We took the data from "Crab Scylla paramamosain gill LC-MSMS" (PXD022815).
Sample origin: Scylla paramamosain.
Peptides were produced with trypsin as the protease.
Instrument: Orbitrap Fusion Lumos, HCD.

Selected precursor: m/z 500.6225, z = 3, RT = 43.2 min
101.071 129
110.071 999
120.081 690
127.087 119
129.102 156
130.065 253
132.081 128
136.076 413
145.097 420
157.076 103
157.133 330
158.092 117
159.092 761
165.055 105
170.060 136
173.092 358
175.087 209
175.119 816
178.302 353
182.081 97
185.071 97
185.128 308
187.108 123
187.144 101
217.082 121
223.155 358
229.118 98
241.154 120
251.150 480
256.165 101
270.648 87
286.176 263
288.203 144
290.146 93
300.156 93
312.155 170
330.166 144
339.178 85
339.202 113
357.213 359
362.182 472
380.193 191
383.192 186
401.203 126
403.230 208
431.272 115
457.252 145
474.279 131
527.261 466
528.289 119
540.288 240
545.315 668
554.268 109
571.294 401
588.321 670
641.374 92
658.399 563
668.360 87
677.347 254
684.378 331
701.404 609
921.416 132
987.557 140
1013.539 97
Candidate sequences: {"TAIAIDTIINQK[Carbamyl]R": "very likely"}
PTMs: carbamylation on K12; Formula: C64H114N20O21; Bonds covered: 7 of 12; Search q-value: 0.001; From protein: ATP synthase subunit alpha (O3P69_017724, A0AAW0SJ94); Precursor neutral mass: 1498.846 Da; Residues whose order the peaks leave open: T1-A2, I5-I8, Q11-K12
Peak identities: 175.119 y1 | 474.279 y3 | 588.321 y4 | 701.404 y5 | 173.092 b2 | 286.176 b3 | 357.213 b4 | 158.092 y1-NH3 | 457.252 y3-NH3 | 571.294 y4-NH3 | 684.378 y5-NH3 | 1013.539 y8-NH3 | 339.202 b4-H2O | 668.360 b7-H2O | 145.097 a2 | 256.165 AIA internal | 300.156 AID internal | 312.155 IDT-H2O internal | 330.166 IDT internal | 401.203 AIDT internal | 101.071 imm Q